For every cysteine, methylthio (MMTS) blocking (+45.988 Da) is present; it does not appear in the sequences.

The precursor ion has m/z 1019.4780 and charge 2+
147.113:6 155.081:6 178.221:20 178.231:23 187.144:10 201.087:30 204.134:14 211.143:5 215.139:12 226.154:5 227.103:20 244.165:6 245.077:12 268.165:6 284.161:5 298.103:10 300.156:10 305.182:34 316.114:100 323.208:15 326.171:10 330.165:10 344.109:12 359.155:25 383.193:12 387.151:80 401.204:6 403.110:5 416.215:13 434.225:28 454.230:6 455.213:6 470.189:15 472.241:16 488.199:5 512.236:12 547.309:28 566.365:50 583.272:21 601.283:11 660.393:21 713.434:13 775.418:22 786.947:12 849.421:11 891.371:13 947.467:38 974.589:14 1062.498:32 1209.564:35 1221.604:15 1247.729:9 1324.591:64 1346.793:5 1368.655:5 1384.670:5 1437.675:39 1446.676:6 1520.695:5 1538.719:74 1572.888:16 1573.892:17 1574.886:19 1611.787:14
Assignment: AEDAITLDFDGDDLLETGK (very high)
Chemical formula: C87H136N20O36 | Cleavages seen: 16 of 18 | Source protein: SAFB-like transcription modulator (Sltm, Q8CH25) | Neutral mass: 2036.941 Da | Order not shown by the fragments: A1-E2, G11-D12
Assigned peaks:
147.113 6 y1
155.081 6 unassigned
178.221 20 unassigned
178.231 23 unassigned
187.144 10 int IT-28
201.087 30 b2
204.134 14 y2
211.143 5 unassigned
215.139 12 int IT
226.154 5 unassigned
227.103 20 unassigned
244.165 6 unassigned
245.077 12 int ED
268.165 6 unassigned
284.161 5 unassigned
298.103 10 b3-18
300.156 10 int DAI
305.182 34 y3
316.114 100 b3
323.208 15 unassigned
326.171 10 unassigned
330.165 10 int TLD
344.109 12 unassigned
359.155 25 a4
383.193 12 unassigned
387.151 80 b4
401.204 6 int DAIT
403.110 5 int DGDD
416.215 13 y4-18
434.225 28 y4
454.230 6 unassigned
455.213 6 unassigned
470.189 15 unassigned
472.241 16 unassigned
488.199 5 unassigned
512.236 12 unassigned
547.309 28 y5
566.365 50 unassigned
583.272 21 b6-18
601.283 11 b6
660.393 21 y6
713.434 13 unassigned
775.418 22 y7
786.947 12 unassigned
849.421 11 unassigned
891.371 13 unassigned
947.467 38 y9
974.589 14 unassigned
1062.498 32 y10
1209.564 35 y11
1221.604 15 unassigned
1247.729 9 unassigned
1324.591 64 y12
1346.793 5 unassigned
1368.655 5 unassigned
1384.670 5 unassigned
1437.675 39 y13
1446.676 6 unassigned
1520.695 5 unassigned
1538.719 74 y14
1572.888 16 unassigned
1573.892 17 unassigned
1574.886 19 unassigned
1611.787 14 unassigned

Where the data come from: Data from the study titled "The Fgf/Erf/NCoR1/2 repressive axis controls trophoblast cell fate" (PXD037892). Source species: Mus musculus. Conditions of this sample: strain: TSGFP trophoblast stem cell line; material: trophoblast stem cells; genotype: Tbl1x-3xFlag overexpression; treatment: PD0325901; dose: 3 µM; extract: anti-FLAG co-immunoprecipitation of nuclear extract, on-bead digest; method: Orbitrap Fusion Lumos. Proteolytic enzyme: trypsin. Peptides were fragmented with HCD.